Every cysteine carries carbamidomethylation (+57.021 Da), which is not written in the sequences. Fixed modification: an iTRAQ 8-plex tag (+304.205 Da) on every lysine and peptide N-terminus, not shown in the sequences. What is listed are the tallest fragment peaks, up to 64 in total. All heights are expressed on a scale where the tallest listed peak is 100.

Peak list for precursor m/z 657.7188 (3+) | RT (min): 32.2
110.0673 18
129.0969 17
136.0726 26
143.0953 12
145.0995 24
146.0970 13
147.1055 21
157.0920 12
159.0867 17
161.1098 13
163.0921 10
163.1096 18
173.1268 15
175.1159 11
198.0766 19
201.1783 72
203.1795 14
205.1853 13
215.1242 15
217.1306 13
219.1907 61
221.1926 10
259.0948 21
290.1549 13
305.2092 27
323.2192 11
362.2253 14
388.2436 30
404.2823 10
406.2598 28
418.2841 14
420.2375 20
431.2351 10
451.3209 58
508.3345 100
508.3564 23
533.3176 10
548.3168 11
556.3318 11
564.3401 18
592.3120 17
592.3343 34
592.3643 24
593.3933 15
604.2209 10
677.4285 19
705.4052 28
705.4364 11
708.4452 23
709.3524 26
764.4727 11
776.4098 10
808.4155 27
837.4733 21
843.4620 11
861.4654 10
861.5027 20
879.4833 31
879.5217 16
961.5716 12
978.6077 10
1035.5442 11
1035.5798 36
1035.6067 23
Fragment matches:
| m/z | ion |
|---|---|
| 305.2092 | whole tag |
| 406.2598 | b1 |
| 451.3209 | y1 |
| 508.3345 | y2 |
| 564.3401 | a2 |
| 592.3343 | b2 |
| 677.4285 | a3 |
| 705.4364 | b3 |
| 708.4452 | y4 |
| 861.4654 | b5-H2O |
| 879.4833 | b5 |
| 1035.5798 | b7 |
Potential peptides:
1) TWISSVGVESIGK - secure
Mods: only the fixed ones; Cleavages seen: 8 of 12; Protein match: Ribulose bisphosphate carboxylase/oxygenase activase, chloroplastic (Ahy_A02g007075, A0A445EBQ2); Taxon: Arachis hypogaea; Observed mass: 1970.135 Da; Residues whose order the peaks leave open: V6-G7, V8-E9, S10-I11

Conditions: Sample organism: Arachis hypogaea. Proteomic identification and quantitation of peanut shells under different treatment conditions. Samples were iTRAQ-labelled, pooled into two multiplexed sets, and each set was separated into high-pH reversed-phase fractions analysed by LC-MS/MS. Experimental condition: run type: fraction series; material: shell; extract: high-pH reversed-phase peptide fraction; itraq channels: mixed treatment conditions. The digestion used trypsin. Mass spectrometer used: TripleTOF 5600.